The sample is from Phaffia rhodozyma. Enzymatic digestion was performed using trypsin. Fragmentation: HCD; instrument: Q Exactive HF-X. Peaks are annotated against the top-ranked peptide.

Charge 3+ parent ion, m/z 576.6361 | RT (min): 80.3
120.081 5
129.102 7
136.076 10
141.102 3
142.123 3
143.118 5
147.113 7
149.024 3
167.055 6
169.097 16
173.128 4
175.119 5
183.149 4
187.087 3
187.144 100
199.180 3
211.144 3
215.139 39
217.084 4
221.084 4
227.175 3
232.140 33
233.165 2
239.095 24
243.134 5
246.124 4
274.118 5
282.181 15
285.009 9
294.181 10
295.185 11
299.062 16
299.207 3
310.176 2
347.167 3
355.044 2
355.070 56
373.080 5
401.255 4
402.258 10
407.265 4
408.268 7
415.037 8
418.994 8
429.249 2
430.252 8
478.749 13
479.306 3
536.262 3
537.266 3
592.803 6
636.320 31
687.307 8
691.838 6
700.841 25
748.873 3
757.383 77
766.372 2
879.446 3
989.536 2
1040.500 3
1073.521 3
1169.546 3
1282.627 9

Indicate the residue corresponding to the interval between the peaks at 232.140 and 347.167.
For a gap of 115.027, the match is aspartate (D), with residue mass 115.027.

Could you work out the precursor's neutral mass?
M = (m/z − 1.00728) × 3 = 1726.886 Da.

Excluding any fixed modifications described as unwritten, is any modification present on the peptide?
No reportable modification.

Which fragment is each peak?
y1 175.12
int. LP-CO 183.15
a2 187.14
int. IL-CO 199.18
int. LP 211.14
b2 215.14
int. ES 217.08
int. IL 227.18
y2 232.14
int. LE 243.13
y3 347.17
y8²⁺ 478.75
y9²⁺ 536.26
y10²⁺ 592.80
y11²⁺ 636.32
y6 687.31
y12-H2O²⁺ 691.84
y12²⁺ 700.84
y13²⁺ 757.38

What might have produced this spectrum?
1) TILESLDRLPNEDGR [99%]